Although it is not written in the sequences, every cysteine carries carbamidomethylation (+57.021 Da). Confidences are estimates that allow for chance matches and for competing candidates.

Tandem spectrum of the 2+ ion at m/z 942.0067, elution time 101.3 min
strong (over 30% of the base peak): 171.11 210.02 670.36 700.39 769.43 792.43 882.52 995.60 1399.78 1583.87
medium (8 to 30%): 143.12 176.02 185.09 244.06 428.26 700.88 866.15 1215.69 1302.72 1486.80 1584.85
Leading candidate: VAEPSPSGYLIVGANPVGR - 99%
Molecular formula: C84H135N23O26
Theoretical neutral mass: 1881.9949 Da
Precursor error: +2.1 ppm
Bond coverage: 11 of 18
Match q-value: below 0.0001
Protein's organism: Pseudomonas aeruginosa
Observed mass: 1881.999 Da
Order not shown by the fragments: V1-A2, G8-Y9, G13-N15, P16-R19
Peak identities: a2 (143.12); b2 (171.11); int. PS (185.09); y4 (428.26); y7 (670.36); y14(2+) (700.39); y8 (769.43); y16(2+) (792.43); y9 (882.52); y10 (995.60); y12 (1215.69); y13 (1302.72); y14 (1399.78); y15 (1486.80)

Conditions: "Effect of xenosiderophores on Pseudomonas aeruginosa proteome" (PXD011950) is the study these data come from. Species: Pseudomonas aeruginosa PAO1. The proteins underwent trypsin digestion. Spectrometer: Q Exactive.